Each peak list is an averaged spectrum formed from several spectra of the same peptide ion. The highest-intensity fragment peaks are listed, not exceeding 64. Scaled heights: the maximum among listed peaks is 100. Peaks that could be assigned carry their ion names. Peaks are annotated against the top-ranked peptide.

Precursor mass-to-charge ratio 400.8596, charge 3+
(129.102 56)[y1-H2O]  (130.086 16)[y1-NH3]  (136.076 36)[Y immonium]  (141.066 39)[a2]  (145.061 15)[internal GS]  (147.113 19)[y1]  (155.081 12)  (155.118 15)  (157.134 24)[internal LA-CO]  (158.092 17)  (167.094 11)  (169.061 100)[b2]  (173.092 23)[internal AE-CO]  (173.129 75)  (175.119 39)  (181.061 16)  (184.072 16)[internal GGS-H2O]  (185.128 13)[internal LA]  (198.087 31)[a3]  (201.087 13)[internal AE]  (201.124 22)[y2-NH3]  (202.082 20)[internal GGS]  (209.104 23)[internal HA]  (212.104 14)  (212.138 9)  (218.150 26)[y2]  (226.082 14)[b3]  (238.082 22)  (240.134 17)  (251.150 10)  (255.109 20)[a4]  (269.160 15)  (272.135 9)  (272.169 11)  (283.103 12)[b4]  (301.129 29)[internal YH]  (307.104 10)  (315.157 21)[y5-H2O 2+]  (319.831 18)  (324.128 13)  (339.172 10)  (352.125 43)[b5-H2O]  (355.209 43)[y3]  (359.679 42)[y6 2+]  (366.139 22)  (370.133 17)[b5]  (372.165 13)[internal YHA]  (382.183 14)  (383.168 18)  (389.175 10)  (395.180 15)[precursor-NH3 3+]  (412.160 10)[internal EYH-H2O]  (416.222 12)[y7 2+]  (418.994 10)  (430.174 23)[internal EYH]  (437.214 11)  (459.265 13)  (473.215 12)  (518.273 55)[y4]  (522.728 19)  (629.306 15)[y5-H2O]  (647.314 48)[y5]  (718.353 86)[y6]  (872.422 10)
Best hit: E[Glu->pyro-Glu]GGGSLAEYHAK - almost certain, 99%
Mods: cyclisation to pyroglutamate on E1; Elemental formula: C52H77N15O18; Calculated monoisotopic mass: 1199.5571 Da; Residues the ladder does not order: E1-G2

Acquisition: The sample was prepared from Escherichia coli. Fragmentation method: HCD.